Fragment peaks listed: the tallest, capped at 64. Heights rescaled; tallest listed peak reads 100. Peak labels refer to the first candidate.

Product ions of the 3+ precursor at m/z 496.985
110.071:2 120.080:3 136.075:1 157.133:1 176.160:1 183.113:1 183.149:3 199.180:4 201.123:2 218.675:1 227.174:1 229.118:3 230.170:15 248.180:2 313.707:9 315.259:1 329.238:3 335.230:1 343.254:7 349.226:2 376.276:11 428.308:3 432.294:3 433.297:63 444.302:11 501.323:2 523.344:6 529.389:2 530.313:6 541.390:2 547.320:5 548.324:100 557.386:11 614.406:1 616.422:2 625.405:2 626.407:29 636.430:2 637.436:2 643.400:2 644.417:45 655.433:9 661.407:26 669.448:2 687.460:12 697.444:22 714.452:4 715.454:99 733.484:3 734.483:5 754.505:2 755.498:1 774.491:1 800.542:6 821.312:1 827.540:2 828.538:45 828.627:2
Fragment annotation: 376.276 = y1, 433.297 = y2, 548.324 = y3, 661.407 = y4, 774.491 = y5, 343.254 = b1, 444.302 = b2, 557.386 = b3, 644.417 = b4, 715.454 = b5, 828.538 = b6, 530.313 = y3-H2O, 643.400 = y4-H2O, 626.407 = b4-H2O, 697.444 = b5-H2O, 315.259 = a1, 529.389 = a3, 616.422 = a4, 687.460 = a5, 800.542 = a6, 183.113 = int. LS-H2O, 199.180 = int. LL-CO, 201.123 = int. LS, 227.174 = int. LL, 229.118 = int. LD, 230.170 = whole tag
Rank 1: [TMT6plex]-LTLSALLDGK[TMT6plex] 70% or [TMT6plex]-LTLSALIDGK[TMT6plex] 30%
These differ only by I and L, which have the same mass.
Observed mass: 1487.933 Da

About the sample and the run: Sampled organism(s): Felis catus. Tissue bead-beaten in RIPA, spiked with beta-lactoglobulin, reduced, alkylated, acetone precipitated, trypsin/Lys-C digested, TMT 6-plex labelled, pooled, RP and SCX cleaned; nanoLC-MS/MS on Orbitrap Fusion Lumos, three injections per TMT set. The proteins were cleaved with trypsin. Mass spectrometer: Orbitrap Fusion Lumos.